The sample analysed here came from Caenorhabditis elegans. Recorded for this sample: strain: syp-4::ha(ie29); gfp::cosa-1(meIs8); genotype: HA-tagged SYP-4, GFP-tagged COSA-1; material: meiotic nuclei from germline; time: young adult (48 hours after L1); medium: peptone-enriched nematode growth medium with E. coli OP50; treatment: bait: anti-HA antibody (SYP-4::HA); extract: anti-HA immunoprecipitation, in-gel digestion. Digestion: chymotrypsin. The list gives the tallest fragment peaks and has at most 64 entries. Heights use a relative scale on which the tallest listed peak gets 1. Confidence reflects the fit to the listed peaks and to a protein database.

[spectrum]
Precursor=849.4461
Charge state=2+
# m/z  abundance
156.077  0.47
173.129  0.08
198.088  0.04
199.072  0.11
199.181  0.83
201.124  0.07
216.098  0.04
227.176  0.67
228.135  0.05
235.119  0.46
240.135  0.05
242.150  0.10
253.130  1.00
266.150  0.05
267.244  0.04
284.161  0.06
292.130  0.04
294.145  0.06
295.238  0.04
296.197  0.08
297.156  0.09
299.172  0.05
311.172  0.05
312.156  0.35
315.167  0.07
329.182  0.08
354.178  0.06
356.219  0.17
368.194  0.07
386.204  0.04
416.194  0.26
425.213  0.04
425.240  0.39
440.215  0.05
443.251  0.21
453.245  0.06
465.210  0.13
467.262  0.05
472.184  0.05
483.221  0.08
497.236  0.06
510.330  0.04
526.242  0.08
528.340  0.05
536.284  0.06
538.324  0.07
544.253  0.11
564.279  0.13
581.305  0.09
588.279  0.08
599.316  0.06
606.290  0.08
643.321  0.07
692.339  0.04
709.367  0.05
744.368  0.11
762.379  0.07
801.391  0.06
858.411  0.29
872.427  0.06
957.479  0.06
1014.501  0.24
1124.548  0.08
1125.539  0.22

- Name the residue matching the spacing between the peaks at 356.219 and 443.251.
  The observed gap, 87.032, agrees with the residue mass of serine (S), 87.032.

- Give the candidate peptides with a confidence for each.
  LIESIQGVGGTVQYPH
Chance of being right: 99%

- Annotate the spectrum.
  156.077,y1
253.130,y2
416.194,y3
544.253,y4
643.321,y5
744.368,y6
801.391,y7
858.411,y8
957.479,y9
1014.501,y10
227.176,b2
356.219,b3
443.251,b4
235.119,y2-H2O
526.242,y4-H2O
1124.548,y11-H2O
1125.539,y11-NH3
425.240,b4-H2O
538.324,b5-H2O
199.181,a2
173.129,int SI-CO
198.088,int GGT-H2O
201.124,int SI
216.098,int GGT
228.135,int VQ
242.150,int IQ
292.130,int QY
299.172,int IQG
311.172,int SIQ-H2O
315.167,int VGGT
329.182,int SIQ
386.204,int SIQG

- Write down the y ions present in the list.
  y1, y2, y3, y4, y5, y6, y7, y8, y9 and y10.

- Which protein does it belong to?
  Alanine--glyoxylate aminotransferase 2, mitochondrial (CELE_T09B4.8, O02158), residues 225 to 240.

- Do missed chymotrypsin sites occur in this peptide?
  Missed sites: 1, after L1.